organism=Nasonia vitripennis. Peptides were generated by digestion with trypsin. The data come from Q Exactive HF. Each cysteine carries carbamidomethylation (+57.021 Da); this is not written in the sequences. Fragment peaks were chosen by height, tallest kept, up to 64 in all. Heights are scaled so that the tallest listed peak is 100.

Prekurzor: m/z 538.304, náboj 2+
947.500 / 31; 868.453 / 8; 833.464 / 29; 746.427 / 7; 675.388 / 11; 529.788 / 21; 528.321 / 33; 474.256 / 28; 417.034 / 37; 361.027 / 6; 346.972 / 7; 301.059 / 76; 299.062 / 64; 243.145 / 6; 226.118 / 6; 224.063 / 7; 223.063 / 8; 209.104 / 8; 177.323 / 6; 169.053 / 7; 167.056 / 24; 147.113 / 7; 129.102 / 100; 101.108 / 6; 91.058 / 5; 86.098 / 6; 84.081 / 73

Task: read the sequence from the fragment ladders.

Since the precursor at m/z 538.304 has charge 2+, its neutral mass is 1074.593 Da.

Take water plus a proton (19.018) as the start and read the y series from the C-terminus:
y1 147.113: +128.095 = K
y(n) 528.321: +381.208 = a stretch of undetermined residues
y(n) 675.388: +147.067 = F
y(n) 746.427: +71.039 = A
y(n) 833.464: +87.037 = S
y(n) 947.500: +114.036 = N
The whole peptide (MH+) lies 128.10 above the last y ion, matching K

Partial sequence: KNSAF[381.208]K.

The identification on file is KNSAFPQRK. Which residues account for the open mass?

PQR accounts for the 381.208 gap (calc. 381.212).
The whole peptide comes to 1074.593 Da, against 1074.593 measured.

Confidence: firm, 99%
Explained peaks:
84.081  immonium K-NH3
101.108  a1
129.102  y1-H2O
147.113  y1
226.118  b2-NH3
243.145  b2
474.256  y8 2+
528.321  y4
529.788  p-NH3 2+
675.388  y5
746.427  y6
833.464  y7
947.500  y8